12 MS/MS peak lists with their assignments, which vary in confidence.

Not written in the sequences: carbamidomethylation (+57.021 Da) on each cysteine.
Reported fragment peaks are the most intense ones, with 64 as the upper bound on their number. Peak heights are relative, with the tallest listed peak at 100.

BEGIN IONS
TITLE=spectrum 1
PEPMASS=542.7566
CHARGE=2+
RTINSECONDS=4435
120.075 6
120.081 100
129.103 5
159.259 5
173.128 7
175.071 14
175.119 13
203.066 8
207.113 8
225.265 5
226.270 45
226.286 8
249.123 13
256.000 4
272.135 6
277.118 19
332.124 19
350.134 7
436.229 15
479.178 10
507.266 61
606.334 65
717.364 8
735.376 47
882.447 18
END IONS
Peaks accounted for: 120.081: imm(F), 175.071: a2, 175.119: y1, 203.066: b2, 249.123: internal FE-CO, 272.135: y2-NH3, 277.118: internal FE, 332.124: b3-H2O, 350.134: b3, 436.229: y3, 479.178: b4, 507.266: y4, 606.334: y5, 717.364: y6-H2O, 735.376: y6, 882.447: y7
Assignment: DSFEVAFNR
Match probability: 99%
Alternative assignments: n/a
Formula: C48H69N13O16 | Explained intensity: 82% | Organism: Chlamydomonas reinhardtii | Order not shown by the fragments: D1-S2, F7-N8

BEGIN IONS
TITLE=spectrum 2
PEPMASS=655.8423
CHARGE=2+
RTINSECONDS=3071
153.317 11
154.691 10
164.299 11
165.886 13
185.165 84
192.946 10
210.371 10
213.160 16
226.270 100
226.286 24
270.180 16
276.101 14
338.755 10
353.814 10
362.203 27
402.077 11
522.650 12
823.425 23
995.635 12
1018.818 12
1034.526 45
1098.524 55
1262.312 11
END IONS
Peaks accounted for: 185.165: a2, 213.160: b2, 270.180: b3, 276.101: internal GAM[+15.9949], 362.203: y3, 823.425: y7, 1034.526: y10-CH4SO, 1098.524: y10
Assignment: VIGAM[+15.9949]FNTVSQK
Match probability: 90%
Alternative assignments: n/a
Formula: C57H95N15O18S | Explained intensity: 51% | Organism: Chlamydomonas reinhardtii | Order not shown by the fragments: V1-I2, A4-M5, F6-V9, S10-K12

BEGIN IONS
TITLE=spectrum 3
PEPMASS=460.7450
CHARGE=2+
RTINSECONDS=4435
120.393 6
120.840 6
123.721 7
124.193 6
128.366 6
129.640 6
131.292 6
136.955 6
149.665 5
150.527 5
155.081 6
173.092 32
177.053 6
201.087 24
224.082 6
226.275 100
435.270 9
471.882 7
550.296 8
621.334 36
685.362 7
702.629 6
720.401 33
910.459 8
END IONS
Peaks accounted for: 173.092: a2, 201.087: b2, 435.270: y3, 550.296: y4, 621.334: y5, 720.401: y6
Assignment: AEVADLFR
Match probability: 99%
Alternative assignments: n/a
Formula: C41H65N11O13 | Explained intensity: 41% | Organism: Chlamydomonas reinhardtii | Order not shown by the fragments: A1-E2, L6-R8

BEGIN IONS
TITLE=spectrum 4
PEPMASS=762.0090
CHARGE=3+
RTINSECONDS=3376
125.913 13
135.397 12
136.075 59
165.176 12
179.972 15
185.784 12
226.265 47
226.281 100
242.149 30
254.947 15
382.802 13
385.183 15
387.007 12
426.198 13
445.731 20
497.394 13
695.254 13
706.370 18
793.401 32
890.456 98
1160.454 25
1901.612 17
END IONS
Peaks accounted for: 136.075: imm(Y), 242.149: b3, 445.731: y10^2, 706.370: y8, 793.401: y9, 890.456: y10, 1160.454: b11
Assignment: AAVVESDEEDDYAPSTSAAAASK
Match probability: 60%
Alternative assignments: n/a

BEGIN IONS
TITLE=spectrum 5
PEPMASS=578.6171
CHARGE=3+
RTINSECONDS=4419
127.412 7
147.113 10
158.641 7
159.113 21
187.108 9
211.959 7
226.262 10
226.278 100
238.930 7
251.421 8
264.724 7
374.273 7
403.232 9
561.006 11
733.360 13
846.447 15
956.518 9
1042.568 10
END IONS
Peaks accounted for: 147.113: y1, 159.113: a2, 187.108: b2, 403.232: y5, 733.360: y8, 846.447: y9, 1042.568: y11
Assignment: SVSTSDDPVLAQMAAGGK
Match probability: 90%
Alternative assignments: n/a
Formula: C71H120N20O28S | Explained intensity: 33% | Organism: Chlamydomonas reinhardtii | Order not shown by the fragments: S1-V2, S3-D7, P8-V9, A11-M13, A14-G17

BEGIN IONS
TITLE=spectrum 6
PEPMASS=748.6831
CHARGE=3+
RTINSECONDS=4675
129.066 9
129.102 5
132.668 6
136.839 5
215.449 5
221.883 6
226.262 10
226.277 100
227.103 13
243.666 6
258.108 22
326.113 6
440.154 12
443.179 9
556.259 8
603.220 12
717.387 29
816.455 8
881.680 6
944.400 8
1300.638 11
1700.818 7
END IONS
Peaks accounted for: 129.066: b2, 129.102: y1-H2O, 258.108: b3, 443.179: internal PETD, 556.259: internal PETDL, 717.387: y6, 816.455: y7, 944.400: b9, 1300.638: y11
Assignment: AGEMPETDLPEEEVSLQQNK
Match probability: 90%
Alternative assignments: n/a
Formula: C93H150N24O38S | Explained intensity: 36% | Organism: Chlamydomonas reinhardtii | Order not shown by the fragments: A1-G2, M4-L9, P10-E13, S15-K20

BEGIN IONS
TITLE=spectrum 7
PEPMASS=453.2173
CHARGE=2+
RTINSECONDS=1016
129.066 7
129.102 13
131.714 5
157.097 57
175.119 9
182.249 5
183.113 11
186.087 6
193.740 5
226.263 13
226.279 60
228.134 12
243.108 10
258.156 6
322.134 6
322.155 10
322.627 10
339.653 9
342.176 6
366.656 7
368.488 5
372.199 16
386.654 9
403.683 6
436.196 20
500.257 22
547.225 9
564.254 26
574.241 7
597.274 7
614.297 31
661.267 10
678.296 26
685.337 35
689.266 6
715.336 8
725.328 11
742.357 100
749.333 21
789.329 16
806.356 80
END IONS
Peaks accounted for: 129.066: internal GA, 129.102: a2, 157.097: b2, 175.119: y1, 186.087: internal AN, 228.134: b3, 243.108: internal NQ, 258.156: y2-CH4SO, 322.155: y2, 339.653: y5^2, 342.176: b4, 366.656: y6-NH3^2, 372.199: y3-CH4SO, 403.683: y7^2, 436.196: y3, 500.257: y4-CH4SO, 547.225: y4-NH3, 564.254: y4, 614.297: y5-CH4SO, 661.267: y5-NH3, 678.296: y5, 685.337: y6-CH4SO, 742.357: y7-CH4SO, 749.333: y6, 789.329: y7-NH3, 806.356: y7
Assignment: VGANQNM[+15.9949]R
Match probability: 99%
Alternative assignments: n/a
Formula: C34H60N14O13S | Explained intensity: 77% | Organism: Chlamydomonas reinhardtii | Order not shown by the fragments: none

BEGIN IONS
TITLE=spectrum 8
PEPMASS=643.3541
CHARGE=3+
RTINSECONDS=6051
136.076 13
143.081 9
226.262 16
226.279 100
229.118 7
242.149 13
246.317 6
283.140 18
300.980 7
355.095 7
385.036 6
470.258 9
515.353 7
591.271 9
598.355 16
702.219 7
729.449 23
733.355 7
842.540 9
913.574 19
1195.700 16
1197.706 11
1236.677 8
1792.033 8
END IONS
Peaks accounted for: 136.076: imm(Y), 143.081: b2, 242.149: b3, 283.140: internal QPG, 515.353: y5, 598.355: y12^2, 729.449: y7, 733.355: b7, 842.540: y8, 913.574: y9, 1195.700: y12
Assignment: AAVEAYQPGQALDVAALLK
Match probability: 90%
Alternative assignments: n/a
Formula: C87H142N22O27 | Explained intensity: 43% | Organism: Chlamydomonas reinhardtii | Order not shown by the fragments: E4-Q7, P8-Q10, D13-V14, A15-K19

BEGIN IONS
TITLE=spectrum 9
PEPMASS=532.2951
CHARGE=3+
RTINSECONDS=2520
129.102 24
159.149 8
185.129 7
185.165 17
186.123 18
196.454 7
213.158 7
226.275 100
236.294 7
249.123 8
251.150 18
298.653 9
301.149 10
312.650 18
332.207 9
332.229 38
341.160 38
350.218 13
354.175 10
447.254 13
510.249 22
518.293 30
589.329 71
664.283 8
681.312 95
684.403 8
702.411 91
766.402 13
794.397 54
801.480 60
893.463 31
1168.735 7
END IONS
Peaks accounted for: 129.102: y1-H2O, 185.129: internal LA, 185.165: internal LV-CO, 186.123: internal GK, 213.158: internal LV, 251.150: b2, 301.149: internal DGK, 312.650: b5^2, 332.207: b3-H2O, 332.229: y3, 341.160: b6^2, 350.218: b3, 447.254: y4, 510.249: b4, 518.293: y5, 589.329: y6, 664.283: b6-NH3, 681.312: b6, 684.403: y7-H2O, 702.411: y7, 766.402: a7, 794.397: b7, 801.480: y8, 893.463: b8
Assignment: HLVCNGLVLAADGKK
Match probability: 99%
Alternative assignments: n/a
Formula: C69H119N21O20S | Explained intensity: 82% | Organism: Chlamydomonas reinhardtii | Order not shown by the fragments: H1-L2, G13-K15

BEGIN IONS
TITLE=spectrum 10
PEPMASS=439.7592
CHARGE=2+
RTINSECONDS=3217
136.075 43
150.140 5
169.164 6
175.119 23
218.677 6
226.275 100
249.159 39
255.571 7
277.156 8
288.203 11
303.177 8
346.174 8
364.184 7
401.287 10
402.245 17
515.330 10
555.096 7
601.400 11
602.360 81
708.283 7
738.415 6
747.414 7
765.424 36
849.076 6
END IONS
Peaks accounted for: 136.075: imm(Y), 175.119: y1, 249.159: a2, 277.156: b2, 303.177: y3, 346.174: b3-H2O, 364.184: b3, 402.245: y4, 515.330: y5, 602.360: y6, 747.414: y7-H2O, 765.424: y7
Assignment: IYSLVAGR
Match probability: 99%
Alternative assignments: n/a
Formula: C40H67N11O11 | Explained intensity: 61% | Organism: Chlamydomonas reinhardtii | Order not shown by the fragments: A6-G7

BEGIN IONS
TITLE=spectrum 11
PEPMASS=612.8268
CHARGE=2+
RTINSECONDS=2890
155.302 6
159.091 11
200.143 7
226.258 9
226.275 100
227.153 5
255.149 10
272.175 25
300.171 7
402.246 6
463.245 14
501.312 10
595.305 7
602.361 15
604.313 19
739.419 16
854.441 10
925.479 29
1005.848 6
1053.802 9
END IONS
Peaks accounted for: 159.091: imm(W), 272.175: a2, 300.171: b2, 402.246: y4, 463.245: y9^2, 501.312: y5, 602.361: y6, 604.313: parent-NH3^2, 739.419: y7, 854.441: y8, 925.479: y9
Assignment: WLADHTVGVAR
Match probability: 99%
Alternative assignments: n/a
Formula: C55H85N17O15 | Explained intensity: 51% | Organism: Chlamydomonas reinhardtii | Order not shown by the fragments: W1-L2, G8-R11

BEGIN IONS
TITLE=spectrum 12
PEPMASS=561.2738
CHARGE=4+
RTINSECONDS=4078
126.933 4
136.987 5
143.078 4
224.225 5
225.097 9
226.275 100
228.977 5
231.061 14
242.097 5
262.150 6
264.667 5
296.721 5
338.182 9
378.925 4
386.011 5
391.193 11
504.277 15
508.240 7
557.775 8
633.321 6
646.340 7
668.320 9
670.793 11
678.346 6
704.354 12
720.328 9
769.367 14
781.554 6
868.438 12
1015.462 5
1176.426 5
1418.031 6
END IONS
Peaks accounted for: 225.097: b2, 262.150: y2, 338.182: b3, 391.193: y3, 504.277: y4, 633.321: y5, 670.793: b13^2, 704.354: y6, 720.328: b14^2, 1015.462: b10-H2O
Assignment: SHLVTGDEGHYSGVVAELESR
Match probability: 90%
Alternative assignments: n/a
Formula: C95H148N28O35 | Explained intensity: 28% | Order not shown by the fragments: S1-H2, V4-G13, S20-R21

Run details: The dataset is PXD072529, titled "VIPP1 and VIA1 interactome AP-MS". The study's record names Synechocystis sp. PCC 6803 and Chlamydomonas reinhardtii. The study identifies interaction partners of the chloroplast protein VIA1 and the thylakoid remodelling factor VIPP1, using FLAG and anti-VIPP1 co-immunoprecipitation with mass spectrometry in Chlamydomonas reinhardtii under standard and high light, in wild type and via1 backgrounds, with bead-only or untagged controls. A FLAG IP of a tagged VIA1 ortholog in Synechocystis sp. PCC 6803 tests conservation. The sample: extract: co-immunoprecipitation eluate, in-gel trypsin digest. Proteins were digested with trypsin. Note that fragmentation was by HCD.